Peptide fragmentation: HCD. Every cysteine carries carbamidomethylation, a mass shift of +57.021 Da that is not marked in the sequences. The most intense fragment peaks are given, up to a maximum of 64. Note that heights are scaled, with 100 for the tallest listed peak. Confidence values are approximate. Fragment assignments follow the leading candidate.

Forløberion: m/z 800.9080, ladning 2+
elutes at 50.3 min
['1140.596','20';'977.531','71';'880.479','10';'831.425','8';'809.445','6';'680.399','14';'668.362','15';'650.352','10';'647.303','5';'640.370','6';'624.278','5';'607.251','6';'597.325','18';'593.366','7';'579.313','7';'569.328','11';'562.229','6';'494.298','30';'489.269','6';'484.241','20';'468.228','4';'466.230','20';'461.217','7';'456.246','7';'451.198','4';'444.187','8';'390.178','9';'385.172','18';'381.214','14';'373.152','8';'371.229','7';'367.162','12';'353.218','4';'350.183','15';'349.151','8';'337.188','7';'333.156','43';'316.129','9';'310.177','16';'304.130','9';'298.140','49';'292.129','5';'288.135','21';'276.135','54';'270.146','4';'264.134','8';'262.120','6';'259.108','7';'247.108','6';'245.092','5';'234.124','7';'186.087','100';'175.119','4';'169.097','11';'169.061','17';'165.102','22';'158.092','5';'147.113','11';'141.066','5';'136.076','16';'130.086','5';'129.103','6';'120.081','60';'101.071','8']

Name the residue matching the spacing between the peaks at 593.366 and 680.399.
The residue matching the gap of 87.033 is serine (S), residue mass 87.032.

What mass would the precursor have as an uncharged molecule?
(m/z − 1.00728) × 2 = 1599.801 Da.

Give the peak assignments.
  186.087 b2
  977.531 y9
  120.081 imm(F)
  276.135 internal FQ
  298.140 internal PAE
  333.156 b3
  494.298 y4
  484.241 internal PAESV
  1140.596 y10
  597.325 internal PAESVL
  385.172 internal PAES
  169.061 b2-NH3
  310.177 y2
  136.076 imm(Y)
  381.214 y3
  680.399 y6
  147.113 y1
  169.097 internal PA
  880.479 y8
  316.129 b3-NH3
  390.178 internal NFQ
  444.187 b4-NH3
  264.134 internal QY-CO
  101.071 imm(Q)
  461.217 b4
  234.124 internal NF-CO
  593.366 y5
  371.229 internal SVLA
  262.120 internal NF
  489.269 y9^2+
  809.445 y7
  607.251 b5-NH3
  129.103 y1-H2O
  292.129 internal QY
  130.086 y1-NH3
  624.278 b5
  158.092 a2

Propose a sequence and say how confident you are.
ANFQYPAESVLAYK
Estimated probability: 99%

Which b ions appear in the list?
b2, b3, b4 and b5.

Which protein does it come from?
NAD(P)H dehydrogenase [quinone] 1 (NQO1, P15559), residues 64 to 77.